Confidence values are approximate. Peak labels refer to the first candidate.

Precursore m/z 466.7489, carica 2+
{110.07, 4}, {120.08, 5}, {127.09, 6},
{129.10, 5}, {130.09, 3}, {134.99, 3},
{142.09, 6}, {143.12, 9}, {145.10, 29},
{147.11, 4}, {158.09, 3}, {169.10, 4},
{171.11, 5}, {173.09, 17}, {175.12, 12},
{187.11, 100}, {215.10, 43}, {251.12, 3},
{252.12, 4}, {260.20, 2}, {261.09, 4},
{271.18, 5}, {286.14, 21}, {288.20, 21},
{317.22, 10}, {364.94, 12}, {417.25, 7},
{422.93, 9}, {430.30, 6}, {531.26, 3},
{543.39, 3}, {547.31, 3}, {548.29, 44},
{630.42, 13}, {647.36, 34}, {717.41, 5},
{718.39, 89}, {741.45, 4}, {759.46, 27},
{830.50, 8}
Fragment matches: 143.12 = internal VA-CO | 158.09 = y1-NH3 | 171.11 = internal VA | 175.12 = y1 | 187.11 = a2 | 215.10 = b2 | 261.09 = internal MQ(deam) | 271.18 = y2-NH3 | 286.14 = b3 | 288.20 = y2 | 417.25 = y3 | 531.26 = y4-NH3 | 548.29 = y4 | 647.36 = y5 | 718.39 = y6
Top candidate: DVAVMQ(deam)LR
Probability: 99%
Other possibilities: -
Formula: C39H69N11O13S; Intensity explained: 67%; Taxon: Homo sapiens; Neutral mass: 931.483 Da; Residues the ladder does not order: D1-V2
Apparently also in the isolation window: TAESLIGLK, charge 2, m/z 466.28; its peaks: 147.11 = y1 | 173.09 = b2 | 260.20 = y2 | 317.22 = y3 | 430.30 = y4 | 543.39 = y5 | 630.42 = y6 | 759.46 = y7 | 830.50 = y8

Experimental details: The origin of the sample is Homo sapiens. Digestion of the proteins employed trypsin. The spectra were recorded with HCD fragmentation.